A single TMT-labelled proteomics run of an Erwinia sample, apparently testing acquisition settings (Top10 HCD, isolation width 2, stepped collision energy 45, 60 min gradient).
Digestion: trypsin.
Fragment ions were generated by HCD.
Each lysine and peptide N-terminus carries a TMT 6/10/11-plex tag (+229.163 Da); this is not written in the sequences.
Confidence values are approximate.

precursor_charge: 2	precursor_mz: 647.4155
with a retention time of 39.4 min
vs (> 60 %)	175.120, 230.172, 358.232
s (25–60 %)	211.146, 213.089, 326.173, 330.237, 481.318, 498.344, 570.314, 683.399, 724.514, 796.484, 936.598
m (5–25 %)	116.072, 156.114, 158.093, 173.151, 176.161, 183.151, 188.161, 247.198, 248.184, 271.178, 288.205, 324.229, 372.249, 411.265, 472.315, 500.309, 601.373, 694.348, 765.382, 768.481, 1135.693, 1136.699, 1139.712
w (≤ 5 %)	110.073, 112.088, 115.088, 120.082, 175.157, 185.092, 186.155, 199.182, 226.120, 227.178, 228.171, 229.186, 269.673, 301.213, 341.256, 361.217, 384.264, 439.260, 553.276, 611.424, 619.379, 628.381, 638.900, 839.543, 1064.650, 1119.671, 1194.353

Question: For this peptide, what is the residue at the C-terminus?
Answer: Arginine, i.e. R.

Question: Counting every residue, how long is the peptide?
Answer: A total of 9 residues.

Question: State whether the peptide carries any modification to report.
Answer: No, nothing to report.

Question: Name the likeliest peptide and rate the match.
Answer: QPDLIPLLR
Reliability: 99%

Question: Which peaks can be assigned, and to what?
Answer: y1 at 175.120; y2 at 288.205; y4 at 498.344; y5 at 611.424; y6 at 724.514; y7 at 839.543; y8 at 936.598; b1 at 358.232; b3 at 570.314; b4 at 683.399; b5 at 796.484; y1-NH3 at 158.093; y2-NH3 at 271.178; y3-NH3 at 384.264; y4-NH3 at 481.318; y7-H2O(2+) at 411.265; a1 at 330.237; parent-NH3(2+) at 638.900; internal IP-CO at 183.151; internal PD-CO at 185.092; internal LI-CO at 199.182; internal IP at 211.146; internal PD at 213.089; internal LI at 227.178; internal LIP at 324.229; internal PDL at 326.173; internal PDLI at 439.260; imm R-NH3 at 112.088; intact tag at 230.172

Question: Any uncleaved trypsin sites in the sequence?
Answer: None were missed.

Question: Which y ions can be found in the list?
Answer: y1, y2, y4, y5, y6, y7 and y8.

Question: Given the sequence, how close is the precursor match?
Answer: Theory gives m/z 647.4082; the error is then +11.2 ppm.

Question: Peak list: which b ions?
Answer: b1, b3, b4 and b5.